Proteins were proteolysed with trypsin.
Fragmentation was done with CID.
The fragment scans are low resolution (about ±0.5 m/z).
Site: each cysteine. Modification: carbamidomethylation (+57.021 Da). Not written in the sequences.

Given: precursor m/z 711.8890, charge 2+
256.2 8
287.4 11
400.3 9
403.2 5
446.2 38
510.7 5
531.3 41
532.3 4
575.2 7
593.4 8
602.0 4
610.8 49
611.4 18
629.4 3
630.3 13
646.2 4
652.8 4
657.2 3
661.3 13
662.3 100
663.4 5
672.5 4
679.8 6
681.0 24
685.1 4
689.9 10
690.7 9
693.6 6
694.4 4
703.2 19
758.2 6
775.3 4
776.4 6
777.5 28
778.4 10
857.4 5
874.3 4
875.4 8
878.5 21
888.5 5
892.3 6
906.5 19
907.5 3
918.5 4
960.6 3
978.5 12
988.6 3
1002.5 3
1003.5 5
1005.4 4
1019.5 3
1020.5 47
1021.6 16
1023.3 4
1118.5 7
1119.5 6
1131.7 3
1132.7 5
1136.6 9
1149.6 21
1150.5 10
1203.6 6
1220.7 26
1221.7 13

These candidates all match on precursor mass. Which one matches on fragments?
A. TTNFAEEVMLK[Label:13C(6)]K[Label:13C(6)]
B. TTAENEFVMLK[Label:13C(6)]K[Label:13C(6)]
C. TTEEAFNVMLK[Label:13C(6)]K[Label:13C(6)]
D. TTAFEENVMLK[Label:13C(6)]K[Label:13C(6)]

Candidate B, TTAENEFVMLK[Label:13C(6)]K[Label:13C(6)]. Matching b and y ions: 11 for A, 18 for B, 13 for C and 14 for D.

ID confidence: 99%
Fragment assignments:
- 287.4: y2
- 400.3: y3
- 531.3: y4
- 630.3: y5
- 777.5: y6
- 906.5: y7
- 1020.5: y8
- 510.7: y8²⁺
- 1149.6: y9
- 1220.7: y10
- 610.8: y10²⁺
- 661.3: y11²⁺
- 403.2: b4
- 646.2: b6
- 892.3: b8
- 1136.6: b10
- 888.5: y7-H2O
- 1002.5: y8-H2O
- 1003.5: y8-NH3
- 1131.7: y9-H2O
- 1132.7: y9-NH3
- 1203.6: y10-NH3
- 256.2: b3-H2O
- 775.3: b7-H2O
- 776.4: b7-NH3
- 874.3: b8-H2O
- 875.4: b8-NH3
- 1005.4: b9-H2O
- 1118.5: b10-H2O
- 703.2: precursor-H2O²⁺
- 532.3: y4 isotope
- 778.4: y6 isotope
- 907.5: y7 isotope
- 1021.6: y8 isotope
- 1150.5: y9 isotope
- 1221.7: y10 isotope